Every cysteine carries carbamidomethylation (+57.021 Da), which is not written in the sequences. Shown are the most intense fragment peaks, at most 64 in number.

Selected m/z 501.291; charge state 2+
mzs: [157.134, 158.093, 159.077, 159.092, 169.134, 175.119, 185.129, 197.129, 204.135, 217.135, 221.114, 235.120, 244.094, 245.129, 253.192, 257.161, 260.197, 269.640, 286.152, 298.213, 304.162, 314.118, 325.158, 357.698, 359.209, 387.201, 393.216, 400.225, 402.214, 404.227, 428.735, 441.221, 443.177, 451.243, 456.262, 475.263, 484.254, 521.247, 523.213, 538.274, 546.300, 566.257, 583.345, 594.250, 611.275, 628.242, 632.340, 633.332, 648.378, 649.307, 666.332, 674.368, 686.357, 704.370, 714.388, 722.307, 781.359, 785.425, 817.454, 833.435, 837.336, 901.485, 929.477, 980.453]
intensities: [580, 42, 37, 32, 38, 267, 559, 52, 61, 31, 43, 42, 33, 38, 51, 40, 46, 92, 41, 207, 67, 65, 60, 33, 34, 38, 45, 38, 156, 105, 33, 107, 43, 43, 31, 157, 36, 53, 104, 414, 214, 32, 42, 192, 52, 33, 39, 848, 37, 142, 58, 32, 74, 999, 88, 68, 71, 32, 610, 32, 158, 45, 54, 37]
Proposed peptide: ALLASAATQR (firm, 99%)
Mods: none; Calculated mass: 1000.5665 Da; Observed mass: 1000.567 Da; Order not shown by the fragments: A1-L2, T8-Q9
Matched peaks:
157.13	a2
158.09	y1-NH3
159.08	internal AS
175.12	y1
185.13	b2
286.15	y2-NH3
298.21	b3
387.20	y3-NH3
400.23	y8-H2O^2
404.23	y3
475.26	y4
546.30	y5
633.33	y6
686.36	y7-H2O
704.37	y7
817.45	y8

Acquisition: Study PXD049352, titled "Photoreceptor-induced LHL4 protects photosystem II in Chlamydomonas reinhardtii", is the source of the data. Organism of origin: Chlamydomonas reinhardtii. Peptides were generated by digestion with trypsin. Mass spectrometer used: Orbitrap Exploris 480.